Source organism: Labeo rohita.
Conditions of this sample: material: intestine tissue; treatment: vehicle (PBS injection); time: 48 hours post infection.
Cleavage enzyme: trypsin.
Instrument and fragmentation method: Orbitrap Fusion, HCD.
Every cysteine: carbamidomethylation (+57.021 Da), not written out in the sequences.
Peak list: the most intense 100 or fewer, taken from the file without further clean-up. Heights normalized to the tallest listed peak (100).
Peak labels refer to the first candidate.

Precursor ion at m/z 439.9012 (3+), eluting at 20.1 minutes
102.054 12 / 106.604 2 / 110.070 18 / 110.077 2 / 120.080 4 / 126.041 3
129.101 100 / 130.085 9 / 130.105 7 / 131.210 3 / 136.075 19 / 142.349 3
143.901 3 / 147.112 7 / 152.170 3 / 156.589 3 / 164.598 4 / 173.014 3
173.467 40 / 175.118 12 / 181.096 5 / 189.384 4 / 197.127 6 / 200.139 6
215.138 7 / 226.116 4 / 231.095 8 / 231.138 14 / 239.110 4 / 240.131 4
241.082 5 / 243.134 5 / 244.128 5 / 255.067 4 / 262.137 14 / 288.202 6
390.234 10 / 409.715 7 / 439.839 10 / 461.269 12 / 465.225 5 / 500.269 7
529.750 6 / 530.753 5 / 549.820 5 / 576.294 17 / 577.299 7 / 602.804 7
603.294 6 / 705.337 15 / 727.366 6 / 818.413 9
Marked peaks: imm(E) = 102.054 | y1-H2O+ = 129.101 | y1-NH3+ = 130.085 | y1-H2O+ isotope = 130.105 | y1+ = 147.112 | y4++ = 231.138 | y2-H2O+ = 244.128 | y2+ = 262.137 | y3+ = 390.234 | y7++ = 409.715 | y4+ = 461.269 | y8-H2O++ = 465.225 | b4+ = 500.269 | y9-H2O++ = 529.750 | y5+ = 576.294 | y5+ isotope = 577.299 | y10++ = 602.804 | y6+ = 705.337 | y7+ = 818.413
Candidates, best first:
1. LKEELEDAKDK: 99%
Modified residues: none | Monoisotopic mass: 1316.6824 Da | Mass error: -0.4 ppm | Bonds covered: 8 of 10 | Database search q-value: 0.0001 | Order taken from the database: K2-E4